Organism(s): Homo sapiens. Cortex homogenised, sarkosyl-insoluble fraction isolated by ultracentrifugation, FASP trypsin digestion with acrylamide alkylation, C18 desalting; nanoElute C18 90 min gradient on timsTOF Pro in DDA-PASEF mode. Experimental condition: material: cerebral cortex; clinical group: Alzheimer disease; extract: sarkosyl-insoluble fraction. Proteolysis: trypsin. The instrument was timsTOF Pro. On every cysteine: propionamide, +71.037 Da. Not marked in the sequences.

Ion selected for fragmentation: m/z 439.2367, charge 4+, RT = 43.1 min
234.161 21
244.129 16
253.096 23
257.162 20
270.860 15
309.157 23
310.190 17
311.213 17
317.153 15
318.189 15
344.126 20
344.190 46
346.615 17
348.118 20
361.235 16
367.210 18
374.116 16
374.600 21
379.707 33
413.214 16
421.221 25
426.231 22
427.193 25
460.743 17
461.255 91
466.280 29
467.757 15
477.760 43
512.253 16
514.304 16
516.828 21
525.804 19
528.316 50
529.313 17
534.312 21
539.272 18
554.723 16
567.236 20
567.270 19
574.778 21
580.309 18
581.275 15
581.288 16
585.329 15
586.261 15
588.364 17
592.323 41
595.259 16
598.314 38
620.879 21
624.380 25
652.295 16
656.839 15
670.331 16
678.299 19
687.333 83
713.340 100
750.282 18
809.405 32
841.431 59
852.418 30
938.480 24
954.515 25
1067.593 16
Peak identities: y(5) (713.340), y(3) (461.255), b(6) (687.333), y(6) (841.431), b(3) (344.190), y(7)++ (477.760), y(4) (598.314), y(6)++ (421.221), y(7) (954.515), b(4)-NH3 (426.231), y(8)++ (534.312), b(2) (257.162), int DHWQ (567.236), int KDHW (567.270), y(8) (1067.593), y(4)-NH3 (581.288)
Top hit: KQSVEDILKDHWQK
ID confidence: 0.99
Not ruled out: nothing close
Modified residues: none; Elemental formula: C78H124N22O24; Precursor error: +1.0 ppm; Share of listed intensity explained: 40%; Bonds covered: 8 of 13; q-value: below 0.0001; Precursor neutral mass: 1752.918 Da